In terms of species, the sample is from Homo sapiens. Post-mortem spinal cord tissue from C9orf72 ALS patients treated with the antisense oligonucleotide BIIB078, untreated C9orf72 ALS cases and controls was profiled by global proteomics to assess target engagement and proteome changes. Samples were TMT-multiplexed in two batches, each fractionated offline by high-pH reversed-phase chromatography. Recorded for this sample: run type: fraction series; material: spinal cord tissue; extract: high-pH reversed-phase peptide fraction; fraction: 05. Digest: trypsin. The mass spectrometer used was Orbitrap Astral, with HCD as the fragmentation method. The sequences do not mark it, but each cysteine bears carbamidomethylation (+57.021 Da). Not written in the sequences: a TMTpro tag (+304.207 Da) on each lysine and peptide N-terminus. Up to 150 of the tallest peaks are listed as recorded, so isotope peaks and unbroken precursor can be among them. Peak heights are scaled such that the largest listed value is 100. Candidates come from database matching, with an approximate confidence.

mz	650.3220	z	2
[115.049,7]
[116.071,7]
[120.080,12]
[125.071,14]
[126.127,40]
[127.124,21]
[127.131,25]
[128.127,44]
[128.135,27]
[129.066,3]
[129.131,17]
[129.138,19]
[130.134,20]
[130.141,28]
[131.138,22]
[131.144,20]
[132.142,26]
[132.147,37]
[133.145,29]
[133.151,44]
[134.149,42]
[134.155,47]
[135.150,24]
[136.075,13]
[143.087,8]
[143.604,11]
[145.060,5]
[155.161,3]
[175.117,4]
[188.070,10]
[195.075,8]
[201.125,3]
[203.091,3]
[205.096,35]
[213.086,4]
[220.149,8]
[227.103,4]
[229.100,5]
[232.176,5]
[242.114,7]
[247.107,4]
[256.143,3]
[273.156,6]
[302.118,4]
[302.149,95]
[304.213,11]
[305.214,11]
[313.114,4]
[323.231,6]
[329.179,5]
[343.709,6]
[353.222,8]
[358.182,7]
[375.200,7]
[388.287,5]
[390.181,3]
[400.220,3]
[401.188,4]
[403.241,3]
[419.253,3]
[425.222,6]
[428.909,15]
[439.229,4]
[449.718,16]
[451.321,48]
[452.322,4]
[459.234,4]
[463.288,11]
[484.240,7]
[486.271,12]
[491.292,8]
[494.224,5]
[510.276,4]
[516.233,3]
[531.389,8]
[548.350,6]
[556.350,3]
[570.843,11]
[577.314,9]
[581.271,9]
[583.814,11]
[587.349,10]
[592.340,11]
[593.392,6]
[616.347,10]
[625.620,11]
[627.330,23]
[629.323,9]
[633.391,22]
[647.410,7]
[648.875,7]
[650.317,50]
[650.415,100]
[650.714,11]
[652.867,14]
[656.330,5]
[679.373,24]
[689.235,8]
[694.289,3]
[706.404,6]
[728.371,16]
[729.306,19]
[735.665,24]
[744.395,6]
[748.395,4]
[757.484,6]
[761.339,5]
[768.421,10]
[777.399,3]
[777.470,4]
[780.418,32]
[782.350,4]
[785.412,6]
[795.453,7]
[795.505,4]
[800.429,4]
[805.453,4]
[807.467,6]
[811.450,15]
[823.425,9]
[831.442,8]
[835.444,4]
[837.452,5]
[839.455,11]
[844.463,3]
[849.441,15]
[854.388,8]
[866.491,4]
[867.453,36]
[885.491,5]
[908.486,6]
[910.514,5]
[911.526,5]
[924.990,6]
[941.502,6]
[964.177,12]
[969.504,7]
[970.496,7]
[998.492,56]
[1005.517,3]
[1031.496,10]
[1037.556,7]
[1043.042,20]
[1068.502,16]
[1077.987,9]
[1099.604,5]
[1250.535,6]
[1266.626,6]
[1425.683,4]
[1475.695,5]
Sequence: WTSTSMPW
Confidence: 99%
Lower-ranked matches: none in contention
Chemical formula: C54[13C]7H87N11[15N]2O16S
Calculated monoisotopic mass: 1298.6290 Da
Share of listed intensity explained: 48%
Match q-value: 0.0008
Organism: Homo sapiens
Cleavage: one end was not made by the enzyme
Identified fragments:
126.127: reporter
127.124: reporter
127.131: reporter
128.127: reporter
128.135: reporter
129.131: reporter
129.138: reporter
130.134: reporter
130.141: reporter
131.138: reporter
131.144: reporter
132.142: reporter
132.147: reporter
133.145: reporter
133.151: reporter
134.149: reporter
134.155: reporter
135.150: reporter
205.096: y1
302.149: y2
305.214: whole tag
491.292: b1
592.340: b2
650.317: precursor^2+
679.373: b3
780.418: b4
839.455: a5
849.441: b5-H2O
867.453: b5
970.496: a6
998.492: b6